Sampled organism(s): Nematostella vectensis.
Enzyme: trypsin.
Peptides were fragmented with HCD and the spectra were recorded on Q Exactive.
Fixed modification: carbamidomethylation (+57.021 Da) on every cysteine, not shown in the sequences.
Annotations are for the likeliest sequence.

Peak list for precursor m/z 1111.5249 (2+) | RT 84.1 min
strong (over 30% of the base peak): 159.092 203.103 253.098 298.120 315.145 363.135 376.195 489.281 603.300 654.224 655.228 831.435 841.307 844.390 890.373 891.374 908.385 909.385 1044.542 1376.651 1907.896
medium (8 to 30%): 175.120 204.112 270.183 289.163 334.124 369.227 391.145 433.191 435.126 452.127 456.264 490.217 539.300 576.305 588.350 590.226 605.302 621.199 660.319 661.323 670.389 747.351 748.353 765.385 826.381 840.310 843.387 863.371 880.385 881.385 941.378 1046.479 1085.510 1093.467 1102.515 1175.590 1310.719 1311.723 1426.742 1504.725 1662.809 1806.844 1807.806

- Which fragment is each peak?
  159.092,imm W
175.120,y1
289.163,y2
298.120,b2-NH3
315.145,b2
376.195,y3
489.281,y4
588.350,y5
831.435,y7
1044.542,y9
1102.515,p-H2O^2
1175.590,y10
1376.651,y12
1504.725,y13
1662.809,y15
1806.844,y17
1907.896,y18

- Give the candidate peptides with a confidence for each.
  #1 WQTGSGTQSNMNVNEVISNR (99%)